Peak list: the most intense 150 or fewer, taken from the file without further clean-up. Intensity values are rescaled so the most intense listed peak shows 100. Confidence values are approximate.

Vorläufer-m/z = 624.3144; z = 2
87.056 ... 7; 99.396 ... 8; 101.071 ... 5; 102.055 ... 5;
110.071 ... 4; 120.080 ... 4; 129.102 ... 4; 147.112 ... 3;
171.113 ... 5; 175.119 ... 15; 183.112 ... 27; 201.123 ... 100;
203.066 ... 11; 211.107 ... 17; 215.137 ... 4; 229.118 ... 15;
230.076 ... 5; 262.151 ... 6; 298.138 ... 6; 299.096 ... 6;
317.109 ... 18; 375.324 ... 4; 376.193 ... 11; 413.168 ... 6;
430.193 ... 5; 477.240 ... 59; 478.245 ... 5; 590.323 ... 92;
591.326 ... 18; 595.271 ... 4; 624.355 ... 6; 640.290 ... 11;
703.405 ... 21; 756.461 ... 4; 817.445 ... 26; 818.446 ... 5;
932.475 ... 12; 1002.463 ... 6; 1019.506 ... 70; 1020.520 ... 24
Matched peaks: 175.119 y1 +R, 262.151 y2 +S, 376.193 y3 +N, 477.240 y4 +T, 590.323 y5 +L, 703.405 y6 +L, 817.445 y7 +N, 932.475 y8 +D, 1019.506 y9 +S, 229.118 b2 +EV, 211.107 b2-18, 298.138 b3-18, 413.168 b4-18, 640.290 b6-18, 102.055 a1, 201.123 a2, 203.066 internal SD, 215.137 internal LT, 230.076 internal DN, 299.096 internal SDN-18, 317.109 internal SDN, 430.193 internal SDNL, 87.056 Imm-N, 478.245 y4 M+1, 591.326 y5 M+1, 818.446 y7 M+1
Assignment: EVSDNLLTNSR
Certainty: 0.65
Close rivals: EVSDNILTNSR (prob. 0.35)
The sequence fits with Ile and with Leu.
Precursor neutral mass: 1246.614 Da

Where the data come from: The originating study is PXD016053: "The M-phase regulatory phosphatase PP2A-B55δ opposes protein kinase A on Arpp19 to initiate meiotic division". Sample source (organism): Xenopus laevis. The proteins underwent trypsin digestion. MS used: Q Exactive Plus.